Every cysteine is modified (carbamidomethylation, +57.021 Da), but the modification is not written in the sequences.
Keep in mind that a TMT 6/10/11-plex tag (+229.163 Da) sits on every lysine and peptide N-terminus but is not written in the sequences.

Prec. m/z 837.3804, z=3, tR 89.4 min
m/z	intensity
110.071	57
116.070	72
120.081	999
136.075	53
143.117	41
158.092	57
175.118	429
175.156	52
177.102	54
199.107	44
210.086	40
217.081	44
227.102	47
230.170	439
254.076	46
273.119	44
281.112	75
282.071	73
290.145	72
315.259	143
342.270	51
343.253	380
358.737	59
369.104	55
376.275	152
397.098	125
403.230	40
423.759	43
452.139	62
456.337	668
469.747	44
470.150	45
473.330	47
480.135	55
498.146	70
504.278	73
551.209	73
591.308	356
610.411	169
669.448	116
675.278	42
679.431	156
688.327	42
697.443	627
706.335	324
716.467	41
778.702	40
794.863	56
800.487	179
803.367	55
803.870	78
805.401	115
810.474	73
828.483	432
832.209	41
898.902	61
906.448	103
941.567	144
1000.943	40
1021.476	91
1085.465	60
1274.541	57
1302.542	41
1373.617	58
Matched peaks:
175.118	y1
290.145	y2
403.230	y3
504.278	y4
591.308	y5
706.335	y6
805.401	y7
906.448	y8
1021.476	y9
343.253	b1
456.337	b2
610.411	b4
697.443	b5
828.483	b6
941.567	b7
158.092	y1-NH3
273.119	y2-NH3
688.327	y6-H2O
679.431	b5-H2O
810.474	b6-H2O
315.259	a1
669.448	a5
800.487	a6
217.081	internal DT
230.170	tag ion
Candidate peptides:
1. ILPGSMIVS[Phospho]S[Phospho]DDTVDSTIDR - 0.99
Elemental formula: C96[13C]4H171N24[15N]O43P2S
Share of listed intensity explained: 62%
Bond coverage: 15 of 19
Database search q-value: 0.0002
Organism: Homo sapiens
Residues whose order the peaks leave open: P3-G4, V8-D11

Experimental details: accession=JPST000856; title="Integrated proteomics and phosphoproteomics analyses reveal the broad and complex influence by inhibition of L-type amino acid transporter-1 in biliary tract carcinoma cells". Sample: Homo sapiens. Sample conditions: strain: KKU-213; material: biliary tract cancer cells; extract: IMAC phosphopeptide enrichment. The peptides come from proteins digested with trypsin. MS instrument: Q Exactive.